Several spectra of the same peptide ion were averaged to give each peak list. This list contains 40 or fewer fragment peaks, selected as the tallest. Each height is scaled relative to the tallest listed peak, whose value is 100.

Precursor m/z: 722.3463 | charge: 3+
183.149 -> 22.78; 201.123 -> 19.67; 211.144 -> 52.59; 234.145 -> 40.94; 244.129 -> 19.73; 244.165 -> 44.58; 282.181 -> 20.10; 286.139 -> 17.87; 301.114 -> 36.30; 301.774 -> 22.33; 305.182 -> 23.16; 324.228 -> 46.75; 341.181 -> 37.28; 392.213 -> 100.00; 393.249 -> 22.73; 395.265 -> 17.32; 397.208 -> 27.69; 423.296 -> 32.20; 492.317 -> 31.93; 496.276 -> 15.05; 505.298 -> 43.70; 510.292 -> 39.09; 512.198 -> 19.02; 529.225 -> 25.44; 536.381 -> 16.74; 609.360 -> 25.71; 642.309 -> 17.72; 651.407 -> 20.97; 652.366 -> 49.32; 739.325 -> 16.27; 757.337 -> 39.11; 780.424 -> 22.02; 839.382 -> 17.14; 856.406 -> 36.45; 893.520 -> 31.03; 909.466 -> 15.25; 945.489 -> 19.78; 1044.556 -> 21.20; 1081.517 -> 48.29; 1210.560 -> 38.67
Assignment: LGEDNIN(deam)VVEGN(deam)EQFISASK
Match confidence: 0.98
Molecular formula: C92H145N23O37
Theoretical neutral mass: 2164.0172 Da
Bond coverage: 13 of 19
Stretches of unproven order: L1-N5, G11-N12, S19-K20
Explained peaks: y4 = 392.213, y6 = 652.366, y10 = 1081.517, y5 = 505.298, y2 = 234.145, b7 = 757.337, y11 = 1210.560, b8 = 856.406, b5 = 529.225, y3 = 305.182, y7 = 780.424, internal IS = 201.123, b5-NH3 = 512.198, internal VEG = 286.139, b6 = 642.309, b8-NH3 = 839.382, b7-H2O = 739.325, y8 = 909.466

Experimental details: In terms of species, the sample is from Escherichia coli. The peptide ions were fragmented by HCD.